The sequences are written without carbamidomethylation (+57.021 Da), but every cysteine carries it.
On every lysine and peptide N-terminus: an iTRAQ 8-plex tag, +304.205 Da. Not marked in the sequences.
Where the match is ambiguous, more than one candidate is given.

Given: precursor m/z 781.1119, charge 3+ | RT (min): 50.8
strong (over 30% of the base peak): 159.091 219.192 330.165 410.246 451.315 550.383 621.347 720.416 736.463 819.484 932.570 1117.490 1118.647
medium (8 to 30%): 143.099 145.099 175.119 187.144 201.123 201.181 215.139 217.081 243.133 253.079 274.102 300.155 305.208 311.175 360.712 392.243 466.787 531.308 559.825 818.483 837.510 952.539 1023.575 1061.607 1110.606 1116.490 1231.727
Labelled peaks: y1 at 451.315, b5 at 819.484, b4 at 720.416, y2 at 550.383, b3 at 621.347, immonium W at 159.091, y3 at 736.463, b6 at 932.570, b7 at 1061.607, y4 at 837.510, y7 at 1110.606, int LEG at 300.155, int LE-CO at 215.139, y5 at 952.539, int LE at 243.133, y6 at 1023.575, b9 at 1231.727, int IS at 201.123, int DT at 217.081, b1 at 392.243, int SAD at 274.102
Best hit: STQVVLEGISADTWVK [secure, 99%]
Molecular formula: C91[13C]14H173N25[15N]2O32 | Monoisotopic mass: 2340.3150 Da | Error: -0.5 ppm | Organism: Penaeus vannamei

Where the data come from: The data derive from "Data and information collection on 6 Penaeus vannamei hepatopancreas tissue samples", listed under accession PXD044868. The sample analysed here came from Penaeus vannamei. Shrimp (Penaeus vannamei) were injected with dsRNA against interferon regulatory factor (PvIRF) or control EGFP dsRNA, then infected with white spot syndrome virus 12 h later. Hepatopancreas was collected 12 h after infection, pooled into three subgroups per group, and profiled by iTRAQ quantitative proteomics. Sample details: material: hepatopancreas; treatment: white spot syndrome virus infection; time: 12 h post infection. The digest was prepared with trypsin. The instrument in this experiment was Q Exactive HF.